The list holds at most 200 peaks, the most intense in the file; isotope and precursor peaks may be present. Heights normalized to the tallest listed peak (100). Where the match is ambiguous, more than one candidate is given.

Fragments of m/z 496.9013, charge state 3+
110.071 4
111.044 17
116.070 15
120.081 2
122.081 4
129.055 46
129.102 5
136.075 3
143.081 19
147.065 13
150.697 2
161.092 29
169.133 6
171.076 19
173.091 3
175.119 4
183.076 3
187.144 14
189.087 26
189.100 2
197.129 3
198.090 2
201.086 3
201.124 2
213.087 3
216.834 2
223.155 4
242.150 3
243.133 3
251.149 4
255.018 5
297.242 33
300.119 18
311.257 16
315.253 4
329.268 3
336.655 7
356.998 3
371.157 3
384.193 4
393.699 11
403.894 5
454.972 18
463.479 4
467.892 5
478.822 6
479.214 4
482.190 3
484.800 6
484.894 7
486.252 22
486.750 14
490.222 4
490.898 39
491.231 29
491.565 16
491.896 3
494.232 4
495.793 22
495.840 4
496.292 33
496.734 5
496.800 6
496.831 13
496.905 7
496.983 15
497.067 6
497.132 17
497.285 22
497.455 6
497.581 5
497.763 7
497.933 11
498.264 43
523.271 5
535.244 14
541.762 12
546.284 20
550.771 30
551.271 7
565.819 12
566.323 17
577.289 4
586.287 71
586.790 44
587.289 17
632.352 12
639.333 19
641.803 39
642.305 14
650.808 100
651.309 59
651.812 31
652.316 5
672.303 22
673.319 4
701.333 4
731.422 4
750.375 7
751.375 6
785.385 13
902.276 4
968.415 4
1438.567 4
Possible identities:
#1 STEAESVLHSEGSR: 0.99
Chemical formula: C59H97N19O26; Theoretical neutral mass: 1487.6852 Da; Bonds covered: 9 of 13; Protein: Inactive tyrosine-protein kinase PEAK1 (PEAK1, Q9H792); Position in protein: 902-915; Neutral mass: 1487.682 Da; Residues whose order the peaks leave open: S6-V7, S10-S13
Fragment matches: 110.071 (imm H), 161.092 (a2), 171.076 (b2-H2O), 173.091 (int EA-CO), 175.119 (y1), 183.076 (int EA-H2O), 189.087 (b2), 201.086 (int EA), 223.155 (int LH-CO), 251.149 (int LH), 300.119 (b3-H2O), 336.655 (y6²⁺), 371.157 (b4-H2O), 384.193 (y7-H2O²⁺), 467.892 (y13³⁺), 486.252 (y9²⁺), 486.750 (y9²⁺ iso1), 490.898 (precursor-H2O³⁺), 491.231 (precursor-H2O³⁺ iso1), 491.565 (precursor-H2O³⁺ iso2), 491.896 (precursor-H2O³⁺ iso3), 535.244 (y5), 541.762 (y10-H2O²⁺), 550.771 (y10²⁺), 551.271 (y10²⁺ iso1), 577.289 (y11-H2O²⁺), 586.287 (y11²⁺), 586.790 (y11²⁺ iso1), 587.289 (y11²⁺ iso2), 641.803 (y12-H2O²⁺), 642.305 (y12-H2O²⁺ iso1), 650.808 (y12²⁺), 651.309 (y12²⁺ iso1), 651.812 (y12²⁺ iso2), 652.316 (y12²⁺ iso3), 672.303 (y6), 701.333 (y13²⁺), 785.385 (y7)

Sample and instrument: Sample organism: Homo sapiens. Proteolysis: trypsin. How were the ions fragmented? By HCD.